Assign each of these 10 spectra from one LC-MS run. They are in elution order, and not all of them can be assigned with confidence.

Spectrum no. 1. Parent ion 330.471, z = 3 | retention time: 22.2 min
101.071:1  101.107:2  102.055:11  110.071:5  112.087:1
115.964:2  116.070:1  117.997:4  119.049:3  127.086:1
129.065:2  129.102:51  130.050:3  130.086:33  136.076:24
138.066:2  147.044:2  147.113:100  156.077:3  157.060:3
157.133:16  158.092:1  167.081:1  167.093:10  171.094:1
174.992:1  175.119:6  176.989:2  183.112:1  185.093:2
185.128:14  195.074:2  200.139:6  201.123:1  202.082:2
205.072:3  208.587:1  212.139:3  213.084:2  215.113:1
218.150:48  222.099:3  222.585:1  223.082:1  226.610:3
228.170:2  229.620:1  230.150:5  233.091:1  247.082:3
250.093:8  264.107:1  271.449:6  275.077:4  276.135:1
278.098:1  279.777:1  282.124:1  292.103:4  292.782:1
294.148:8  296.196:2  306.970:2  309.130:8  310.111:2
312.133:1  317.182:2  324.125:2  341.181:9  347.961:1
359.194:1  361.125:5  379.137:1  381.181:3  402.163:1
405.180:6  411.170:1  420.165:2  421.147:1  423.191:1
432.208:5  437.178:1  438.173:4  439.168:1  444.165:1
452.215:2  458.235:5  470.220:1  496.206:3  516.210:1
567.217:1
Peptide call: (+57.02)-NHEEEM(+15.99)K (55%) / NH(+57.02)EEEM(+15.99)K (15%)
Localization is not certain.
Measured neutral mass: 988.391 Da
Ions assigned for the first candidate:
y1	147.11
y2	294.15
y3	423.19
b2	309.13
b3	438.17
b4	567.22
y1-H2O	129.10
y1-NH3	130.09
y2-CH4SO	230.15
y2-H2O	276.14
y3-CH4SO	359.19
y3-H2O	405.18
b2-NH3	292.10
b3-H2O	420.17
b3-NH3	421.15
immonium K	101.11
immonium E	102.06
immonium H	110.07

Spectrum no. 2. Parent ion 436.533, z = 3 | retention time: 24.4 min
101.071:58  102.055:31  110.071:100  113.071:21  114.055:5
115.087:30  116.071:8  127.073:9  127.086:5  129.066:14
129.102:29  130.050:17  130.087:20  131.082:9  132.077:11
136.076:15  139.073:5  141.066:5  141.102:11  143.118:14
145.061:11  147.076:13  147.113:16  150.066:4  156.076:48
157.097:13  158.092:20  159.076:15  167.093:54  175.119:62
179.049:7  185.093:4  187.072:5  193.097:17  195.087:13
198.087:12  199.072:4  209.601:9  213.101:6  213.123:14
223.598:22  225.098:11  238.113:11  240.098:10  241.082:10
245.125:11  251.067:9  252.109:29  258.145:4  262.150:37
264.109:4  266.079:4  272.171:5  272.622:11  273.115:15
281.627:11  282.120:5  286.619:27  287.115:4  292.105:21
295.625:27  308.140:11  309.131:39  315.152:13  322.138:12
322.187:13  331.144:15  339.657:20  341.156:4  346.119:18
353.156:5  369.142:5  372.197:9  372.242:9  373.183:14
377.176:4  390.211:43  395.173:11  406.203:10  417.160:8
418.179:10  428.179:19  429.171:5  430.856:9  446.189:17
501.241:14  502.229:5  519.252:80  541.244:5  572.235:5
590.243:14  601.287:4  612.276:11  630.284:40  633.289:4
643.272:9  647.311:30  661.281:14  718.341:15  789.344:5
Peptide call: (+57.02)-NHHGSAQEQSR (70%)
Measured neutral mass: 1306.577 Da
Ions assigned:
y1	175.12
y2	262.15
y3	390.21
y4	519.25
y5	647.31
y6	718.34
b2	309.13
b3	446.19
b3^2	223.60
b4^2	252.11
b5	590.24
b5^2	295.63
b6	661.28
b6^2	331.14
b7	789.34
b7^2	395.17
y1-NH3	158.09
y2-NH3	245.13
y3-H2O	372.20
y3-NH3	373.18
y4-H2O	501.24
y4-NH3	502.23
y5-NH3	630.28
y5-H2O^2	315.15
b2-NH3	292.11
b3-H2O	428.18
b5-H2O	572.24
b5-H2O^2	286.62
b5-NH3^2	287.12
b6-H2O	643.27
b6-H2O^2	322.14
a6	633.29
prec-NH3^3	430.86
internal SA-CO	131.08
internal SA-H2O	141.07
internal GS	145.06
internal SA	159.08
internal HG-CO	167.09
internal HG	195.09
internal HGS-H2O	264.11
internal HGS	282.12
internal HGSA	353.16
immonium Q	101.07
immonium E	102.06
immonium H	110.07

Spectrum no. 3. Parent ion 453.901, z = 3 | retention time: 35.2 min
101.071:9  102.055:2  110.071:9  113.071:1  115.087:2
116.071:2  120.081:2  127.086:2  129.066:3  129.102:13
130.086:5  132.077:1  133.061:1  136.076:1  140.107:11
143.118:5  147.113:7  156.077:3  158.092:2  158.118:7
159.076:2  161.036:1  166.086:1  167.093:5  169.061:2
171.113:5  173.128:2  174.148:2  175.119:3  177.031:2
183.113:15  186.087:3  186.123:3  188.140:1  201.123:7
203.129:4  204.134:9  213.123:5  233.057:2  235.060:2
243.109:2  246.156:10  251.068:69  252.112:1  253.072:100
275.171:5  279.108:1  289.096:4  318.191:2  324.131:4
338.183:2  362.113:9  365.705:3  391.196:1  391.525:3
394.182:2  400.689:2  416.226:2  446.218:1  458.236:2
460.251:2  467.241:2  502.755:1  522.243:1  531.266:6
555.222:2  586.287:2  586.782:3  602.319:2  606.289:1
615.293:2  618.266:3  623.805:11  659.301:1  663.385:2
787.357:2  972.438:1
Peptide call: LGQGAHH(+57.02)AAGQAGK (40%) / LGQGAH(+57.02)HAAGQAGK (35%)
Localization is not certain.
Measured neutral mass: 1358.681 Da
Ions assigned for the first candidate:
y1	147.11
y2	204.13
y3	275.17
y5	460.25
y7	602.32
y9^2	467.24
y10^2	502.76
y11^2	531.27
y13^2	623.81
b2	171.11
y1-H2O	129.10
y1-NH3	130.09
y2-H2O	186.12
y12-NH3^2	586.78
y13-NH3^2	615.29
b4-H2O	338.18
a2	143.12
immonium Q	101.07
immonium H	110.07

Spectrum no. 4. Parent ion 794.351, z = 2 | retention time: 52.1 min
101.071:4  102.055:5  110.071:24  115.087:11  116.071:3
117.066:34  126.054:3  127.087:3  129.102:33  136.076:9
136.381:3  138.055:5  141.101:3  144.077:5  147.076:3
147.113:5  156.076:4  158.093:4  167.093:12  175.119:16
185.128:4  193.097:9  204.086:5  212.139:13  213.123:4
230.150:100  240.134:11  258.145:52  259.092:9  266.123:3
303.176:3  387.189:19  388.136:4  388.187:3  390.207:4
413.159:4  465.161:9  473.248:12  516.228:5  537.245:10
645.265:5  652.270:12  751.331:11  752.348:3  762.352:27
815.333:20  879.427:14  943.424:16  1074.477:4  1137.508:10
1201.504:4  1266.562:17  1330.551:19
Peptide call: (+57.02)-SLEEEKYDM(+15.99)SGAR (75%)
Measured neutral mass: 1586.687 Da
Ions assigned:
y1	175.12
y3	303.18
y4	390.21
y5	537.25
y6	652.27
y7	815.33
y8	943.42
y10	1201.50
y11	1330.55
b2	258.15
b3	387.19
b4	516.23
b5	645.27
y1-NH3	158.09
y5-CH4SO	473.25
y7-CH4SO	751.33
y8-CH4SO	879.43
y10-CH4SO	1137.51
y11-CH4SO	1266.56
b2-H2O	240.13
a1	117.07
a2	230.15
prec-CH4SO^2	762.35
internal EE	259.09
internal EEE	388.14
immonium E	102.06
immonium Y	136.08

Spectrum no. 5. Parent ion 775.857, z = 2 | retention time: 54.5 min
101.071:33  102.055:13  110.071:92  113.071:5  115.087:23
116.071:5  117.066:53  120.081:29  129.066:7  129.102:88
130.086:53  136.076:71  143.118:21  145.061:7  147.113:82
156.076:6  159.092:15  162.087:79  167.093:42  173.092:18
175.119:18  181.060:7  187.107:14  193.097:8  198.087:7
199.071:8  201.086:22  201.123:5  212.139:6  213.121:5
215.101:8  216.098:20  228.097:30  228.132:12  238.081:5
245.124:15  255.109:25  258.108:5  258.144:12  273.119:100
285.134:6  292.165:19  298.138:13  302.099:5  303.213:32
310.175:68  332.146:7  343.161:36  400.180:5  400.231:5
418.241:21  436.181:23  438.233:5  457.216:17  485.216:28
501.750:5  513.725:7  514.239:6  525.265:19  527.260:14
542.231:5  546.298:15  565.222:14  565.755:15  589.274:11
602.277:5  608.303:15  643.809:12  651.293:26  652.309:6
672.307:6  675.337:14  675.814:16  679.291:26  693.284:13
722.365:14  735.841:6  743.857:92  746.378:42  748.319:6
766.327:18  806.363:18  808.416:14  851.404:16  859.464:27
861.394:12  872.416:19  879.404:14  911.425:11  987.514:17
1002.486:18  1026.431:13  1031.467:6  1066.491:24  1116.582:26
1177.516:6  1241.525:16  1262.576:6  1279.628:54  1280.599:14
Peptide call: AEFHH(+57.02)SIM(+15.99)SQYK (75%)
Measured neutral mass: 1549.699 Da
Ions assigned:
y1	147.11
y2	310.18
y3	438.23
y4	525.27
y5	672.31
y7	872.42
y8	1066.49
y9^2	602.28
y10^2	675.81
b2	201.09
b4	485.22
b5	679.29
b6	766.33
b7	879.40
b8	1026.43
b8^2	513.73
b10	1241.53
y1-H2O	129.10
y1-NH3	130.09
y2-H2O	292.17
y5-CH4SO	608.30
y7-CH4SO	808.42
b6-H2O	748.32
b7-H2O	861.39
a2	173.09
a4	457.22
a5	651.29
prec-CH4SO^2	743.86
immonium Q	101.07
immonium E	102.06
immonium H	110.07
immonium F	120.08
immonium Y	136.08

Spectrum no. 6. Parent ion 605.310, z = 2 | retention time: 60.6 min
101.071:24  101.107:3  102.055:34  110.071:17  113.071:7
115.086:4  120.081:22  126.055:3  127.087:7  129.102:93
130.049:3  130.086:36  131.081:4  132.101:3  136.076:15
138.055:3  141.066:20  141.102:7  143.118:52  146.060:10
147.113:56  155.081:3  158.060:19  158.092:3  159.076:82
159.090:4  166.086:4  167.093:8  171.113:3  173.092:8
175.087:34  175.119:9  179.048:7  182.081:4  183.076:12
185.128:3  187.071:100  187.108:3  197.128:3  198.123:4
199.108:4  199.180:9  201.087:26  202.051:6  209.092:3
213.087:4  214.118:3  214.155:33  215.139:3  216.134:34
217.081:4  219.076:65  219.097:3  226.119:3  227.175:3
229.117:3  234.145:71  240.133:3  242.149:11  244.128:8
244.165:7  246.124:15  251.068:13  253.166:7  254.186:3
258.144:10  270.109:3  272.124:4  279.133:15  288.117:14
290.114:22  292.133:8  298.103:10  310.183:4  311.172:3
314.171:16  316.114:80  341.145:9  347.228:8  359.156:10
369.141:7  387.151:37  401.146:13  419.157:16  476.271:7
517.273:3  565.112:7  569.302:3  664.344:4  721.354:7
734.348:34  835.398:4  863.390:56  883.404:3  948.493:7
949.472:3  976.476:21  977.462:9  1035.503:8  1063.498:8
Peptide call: (+57.02)-IRYEDEISK (75%)
Measured neutral mass: 1208.605 Da
Ions assigned:
y1	147.11
y2	234.15
y3	347.23
y4	476.27
y7	883.40
b1	171.11
b5	734.35
b6	863.39
b7	976.48
b8	1063.50
y1-H2O	129.10
y1-NH3	130.09
y2-H2O	216.13
b2-NH3	310.18
a1	143.12
a6	835.40
immonium K	101.11
immonium E	102.06
immonium Y	136.08

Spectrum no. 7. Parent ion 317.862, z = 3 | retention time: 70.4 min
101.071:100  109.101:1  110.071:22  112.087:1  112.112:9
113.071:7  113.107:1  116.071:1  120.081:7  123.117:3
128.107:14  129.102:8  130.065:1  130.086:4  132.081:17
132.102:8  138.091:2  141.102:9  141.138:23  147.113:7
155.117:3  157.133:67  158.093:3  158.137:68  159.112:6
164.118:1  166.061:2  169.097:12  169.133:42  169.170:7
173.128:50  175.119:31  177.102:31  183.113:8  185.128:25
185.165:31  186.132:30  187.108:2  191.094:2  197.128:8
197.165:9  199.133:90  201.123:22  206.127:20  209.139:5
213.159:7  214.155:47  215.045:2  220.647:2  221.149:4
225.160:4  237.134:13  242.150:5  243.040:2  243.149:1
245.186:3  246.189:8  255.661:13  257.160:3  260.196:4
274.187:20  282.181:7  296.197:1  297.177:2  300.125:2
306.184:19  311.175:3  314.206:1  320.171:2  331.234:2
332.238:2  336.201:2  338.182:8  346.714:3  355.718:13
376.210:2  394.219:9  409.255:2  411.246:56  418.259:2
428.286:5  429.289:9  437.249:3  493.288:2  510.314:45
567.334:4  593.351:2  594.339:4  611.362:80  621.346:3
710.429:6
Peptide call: (+57.02)-ALVTVHVR (70%)
Measured neutral mass: 950.564 Da
Ions assigned:
y1	175.12
y2	274.19
y3	411.25
y3^2	206.13
y4	510.31
y4^2	255.66
y5	611.36
y5^2	306.18
y6	710.43
y6^2	355.72
b2	242.15
y1-NH3	158.09
y2-NH3	257.16
y3-NH3	394.22
y4-NH3	493.29
y5-H2O	593.35
y5-NH3	594.34
y5-H2O^2	297.18
y6-H2O^2	346.71
a1	101.07
a2	214.16
internal LVT-H2O	296.20
internal LVT	314.21
internal TVH-H2O	320.17
internal VHV	336.20
internal TVH	338.18
internal VTVH	437.25
immonium H	110.07
immonium R-NH3	112.09

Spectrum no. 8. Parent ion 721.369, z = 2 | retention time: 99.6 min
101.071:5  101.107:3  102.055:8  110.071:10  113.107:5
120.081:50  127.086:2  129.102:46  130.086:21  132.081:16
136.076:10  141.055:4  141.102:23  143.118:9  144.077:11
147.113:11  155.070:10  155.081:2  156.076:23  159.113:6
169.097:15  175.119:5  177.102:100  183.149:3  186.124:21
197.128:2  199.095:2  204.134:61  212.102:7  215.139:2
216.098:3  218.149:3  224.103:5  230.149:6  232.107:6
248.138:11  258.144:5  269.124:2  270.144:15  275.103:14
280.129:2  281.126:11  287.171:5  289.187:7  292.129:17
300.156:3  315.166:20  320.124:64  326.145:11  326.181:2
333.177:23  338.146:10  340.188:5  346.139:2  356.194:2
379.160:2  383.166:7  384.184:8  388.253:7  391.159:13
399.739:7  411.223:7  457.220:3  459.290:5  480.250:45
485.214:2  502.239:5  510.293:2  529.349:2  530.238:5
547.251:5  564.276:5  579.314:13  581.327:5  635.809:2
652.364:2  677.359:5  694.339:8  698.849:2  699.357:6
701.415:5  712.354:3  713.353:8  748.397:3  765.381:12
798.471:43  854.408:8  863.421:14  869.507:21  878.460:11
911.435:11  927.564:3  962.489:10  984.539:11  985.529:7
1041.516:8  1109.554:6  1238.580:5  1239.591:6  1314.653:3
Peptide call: KGTNYLADVFE(+57.02)K (75%)
Measured neutral mass: 1440.723 Da
Ions assigned:
y1	147.11
y2	333.18
y3	480.25
y4	579.31
y5	694.34
y6	765.38
y7	878.46
y8	1041.52
b2	186.12
b3	287.17
b5	564.28
b6	677.36
b7	748.40
b8	863.42
b9	962.49
b10	1109.55
y1-H2O	129.10
y1-NH3	130.09
y2-H2O	315.17
y10-NH3	1239.59
b2-NH3	169.10
b3-NH3	270.14
b4-NH3	384.18
b5-NH3	547.25
a1	101.11
prec-H2O^2	712.35
internal LAD	300.16
internal TNY	379.16
immonium F	120.08
immonium Y	136.08

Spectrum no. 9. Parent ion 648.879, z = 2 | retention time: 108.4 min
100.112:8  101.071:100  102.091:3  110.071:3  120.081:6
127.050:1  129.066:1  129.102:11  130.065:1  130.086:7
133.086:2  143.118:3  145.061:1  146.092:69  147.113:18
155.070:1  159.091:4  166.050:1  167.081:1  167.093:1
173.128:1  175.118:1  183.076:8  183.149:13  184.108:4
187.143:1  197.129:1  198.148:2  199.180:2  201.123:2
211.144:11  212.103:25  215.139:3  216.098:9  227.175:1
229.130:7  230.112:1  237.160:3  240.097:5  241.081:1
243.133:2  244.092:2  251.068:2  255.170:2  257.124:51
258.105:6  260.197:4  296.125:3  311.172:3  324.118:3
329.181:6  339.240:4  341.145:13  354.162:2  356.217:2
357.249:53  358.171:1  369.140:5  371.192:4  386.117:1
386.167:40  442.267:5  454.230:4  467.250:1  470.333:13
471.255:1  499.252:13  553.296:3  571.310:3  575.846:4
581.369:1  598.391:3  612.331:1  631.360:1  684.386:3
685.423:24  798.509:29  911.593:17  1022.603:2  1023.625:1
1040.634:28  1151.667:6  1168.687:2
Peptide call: (+57.02)-AQEILSQLPIK (90%)
Calculated monoisotopic mass: 1295.7449 Da | Share of listed intensity explained: 71% | Bonds covered: 10 of 10 | From protein: Glutaredoxin-1 (GLRX, P35754) | Measured neutral mass: 1295.743 Da
Ions assigned:
y1	147.11
y2	260.20
y3	357.25
y4	470.33
y5	598.39
y6	685.42
y7	798.51
y8	911.59
y9	1040.63
y10	1168.69
b1	129.07
b2	257.12
b3	386.17
b4	499.25
b5	612.33
y1-H2O	129.10
y1-NH3	130.09
y3-H2O	339.24
y5-NH3	581.37
y10-NH3	1151.67
y10-H2O^2	575.85
b2-NH3	240.10
b3-NH3	369.14
a1	101.07
a2	229.13
a3	358.17
a4	471.26
internal LS-CO	173.13
internal LP-CO	183.15
internal IL-CO	199.18
internal LS	201.12
internal LP	211.14
internal EI-CO	215.14
internal SQ	216.10
internal IL	227.18
internal EI	243.13
internal LSQ-H2O	311.17
internal LSQ	329.18
internal EIL	356.22
internal QEI	371.19
internal ILSQ	442.27

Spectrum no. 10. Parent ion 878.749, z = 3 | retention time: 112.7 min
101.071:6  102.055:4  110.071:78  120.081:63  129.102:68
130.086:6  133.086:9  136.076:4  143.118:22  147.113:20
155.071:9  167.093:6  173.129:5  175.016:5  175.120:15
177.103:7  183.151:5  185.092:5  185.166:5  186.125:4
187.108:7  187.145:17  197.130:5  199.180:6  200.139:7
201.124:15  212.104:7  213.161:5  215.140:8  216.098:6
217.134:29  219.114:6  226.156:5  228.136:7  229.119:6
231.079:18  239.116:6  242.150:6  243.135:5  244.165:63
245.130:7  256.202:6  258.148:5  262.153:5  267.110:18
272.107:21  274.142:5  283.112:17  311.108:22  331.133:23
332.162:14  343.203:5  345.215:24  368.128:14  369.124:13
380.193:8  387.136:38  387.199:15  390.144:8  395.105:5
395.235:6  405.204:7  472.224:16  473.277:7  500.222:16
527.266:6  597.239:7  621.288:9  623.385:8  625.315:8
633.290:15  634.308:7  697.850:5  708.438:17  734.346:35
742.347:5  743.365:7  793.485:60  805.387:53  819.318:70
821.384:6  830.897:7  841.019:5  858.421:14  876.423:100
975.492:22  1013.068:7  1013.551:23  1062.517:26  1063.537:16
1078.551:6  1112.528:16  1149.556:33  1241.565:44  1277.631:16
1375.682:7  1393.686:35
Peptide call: C(+39.99)KDLNTFLHEPFSSVAATC(+57.02)QTPK (75%)
Measured neutral mass: 2633.225 Da
Ions assigned:
y1	147.11
y2	244.17
y3	345.22
y4	473.28
y5	633.29
y6	734.35
y7	805.39
y8	876.42
y9	975.49
y10	1062.52
y11	1149.56
y13	1393.69
b2	272.11
b3	387.14
b4	500.22
b9	1112.53
b10	1241.57
b10^2	621.29
y1-H2O	129.10
y1-NH3	130.09
y2-H2O	226.16
y4-H2O^2	228.14
y8-H2O	858.42
y13-H2O	1375.68
b3-H2O	369.12
b5-NH3	597.24
b14-H2O^2	821.38
a4	472.22
internal SV	187.11
internal DL-CO	201.12
internal NT	216.10
internal PF-CO	217.13
internal DL	229.12
internal HE-CO	239.12
internal VAA	242.15
internal PF	245.13
internal SVA	258.15
internal HE	267.11
internal SSV	274.14
internal PFS	332.16
internal LHE	380.19
internal TC(+57.02)Q	390.14
internal FLHE	527.27
immonium Q	101.07
immonium E	102.06
immonium H	110.07
immonium F	120.08

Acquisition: The specimen is from Homo sapiens. The study evaluates tape stripping of the stratum corneum as a non-invasive way to profile the skin proteome in actinic keratosis. Tape strips from lesional and normal skin of five patients were analysed by label-free LC-MS/MS, each in two technical replicate injections. Conditions of this sample: material: skin stratum corneum (tape strip); clinical group: normal skin. Enzyme used for proteolysis: trypsin. MS2 spectra: HCD, acquired on Q Exactive.